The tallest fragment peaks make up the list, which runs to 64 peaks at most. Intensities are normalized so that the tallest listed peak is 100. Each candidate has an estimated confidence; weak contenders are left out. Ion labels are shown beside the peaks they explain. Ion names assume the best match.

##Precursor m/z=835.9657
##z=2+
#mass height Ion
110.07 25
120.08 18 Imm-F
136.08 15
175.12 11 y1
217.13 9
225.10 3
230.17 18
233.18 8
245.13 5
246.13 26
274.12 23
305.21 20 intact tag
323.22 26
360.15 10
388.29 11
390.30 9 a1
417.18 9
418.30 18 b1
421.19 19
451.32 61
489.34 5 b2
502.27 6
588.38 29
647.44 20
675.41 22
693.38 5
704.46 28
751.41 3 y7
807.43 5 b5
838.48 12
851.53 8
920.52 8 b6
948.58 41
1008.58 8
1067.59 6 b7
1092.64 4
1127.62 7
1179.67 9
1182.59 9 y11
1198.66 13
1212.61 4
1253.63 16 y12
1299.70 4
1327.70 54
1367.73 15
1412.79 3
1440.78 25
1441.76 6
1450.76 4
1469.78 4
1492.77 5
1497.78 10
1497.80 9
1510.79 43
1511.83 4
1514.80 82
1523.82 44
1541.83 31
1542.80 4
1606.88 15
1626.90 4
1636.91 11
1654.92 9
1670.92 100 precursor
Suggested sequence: [+304.2071]-LAGC[+57.0215]TLFITGASR
Posterior probability: 0.90
PTMs: a TMTpro tag on the N-terminus and carbamidomethylation on C4 | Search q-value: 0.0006 | Protein: Hydroxysteroid dehydrogenase-like protein 2 (HSDL2, A0A9F2QBS9) | Observed mass: 1669.917 Da | Residues the ladder does not order: G3-T5, I8-S12

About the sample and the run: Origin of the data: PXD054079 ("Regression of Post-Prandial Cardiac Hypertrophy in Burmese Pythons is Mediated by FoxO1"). Organism of origin: Python bivittatus. Conditions of this sample: material: heart ventricle tissue; mixed: pooled feeding timepoints (TMT multiplex). Proteolysis: trypsin. These spectra were measured on Q Exactive HF-X. These are deconvoluted peaks, so an ion of higher charge, the precursor included, can appear at its 1+ m/z.